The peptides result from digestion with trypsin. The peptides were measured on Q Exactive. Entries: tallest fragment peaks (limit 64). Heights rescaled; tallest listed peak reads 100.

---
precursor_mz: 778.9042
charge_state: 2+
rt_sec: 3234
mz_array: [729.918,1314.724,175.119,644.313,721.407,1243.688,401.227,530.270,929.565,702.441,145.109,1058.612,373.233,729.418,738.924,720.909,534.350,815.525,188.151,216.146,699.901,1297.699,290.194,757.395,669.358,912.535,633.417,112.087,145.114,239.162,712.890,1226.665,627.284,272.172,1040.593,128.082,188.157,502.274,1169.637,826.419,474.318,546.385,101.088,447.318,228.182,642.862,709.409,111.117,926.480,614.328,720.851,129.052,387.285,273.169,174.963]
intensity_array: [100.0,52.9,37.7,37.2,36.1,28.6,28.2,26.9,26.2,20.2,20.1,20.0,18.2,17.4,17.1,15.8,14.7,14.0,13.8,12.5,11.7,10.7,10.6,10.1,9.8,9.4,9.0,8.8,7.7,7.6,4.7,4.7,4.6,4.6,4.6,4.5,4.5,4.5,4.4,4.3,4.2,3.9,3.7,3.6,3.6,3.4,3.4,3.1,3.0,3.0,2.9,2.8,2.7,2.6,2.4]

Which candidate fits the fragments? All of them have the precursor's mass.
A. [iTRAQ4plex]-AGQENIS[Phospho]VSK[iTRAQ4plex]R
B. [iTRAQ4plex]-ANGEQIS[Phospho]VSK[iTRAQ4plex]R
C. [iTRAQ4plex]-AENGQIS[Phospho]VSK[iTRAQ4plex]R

Answer: A

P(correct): 0.99
Annotated peaks:
175.12 → y1
447.32 → y2
534.35 → y3
633.42 → y4
216.15 → b1
273.17 → b2
401.23 → b3
530.27 → b4
644.31 → b5
757.40 → b6
702.44 → y5-H3PO4
815.53 → y6-H3PO4
929.57 → y7-H3PO4
1058.61 → y8-H3PO4
1243.69 → y10-H3PO4
627.28 → b5-NH3
826.42 → b7-H3PO4
642.86 → b10-H3PO4²⁺
188.15 → a1
373.23 → a3
502.27 → a4
729.92 → precursor-H3PO4²⁺
112.09 → Imm-R-NH3
145.11 → tag ion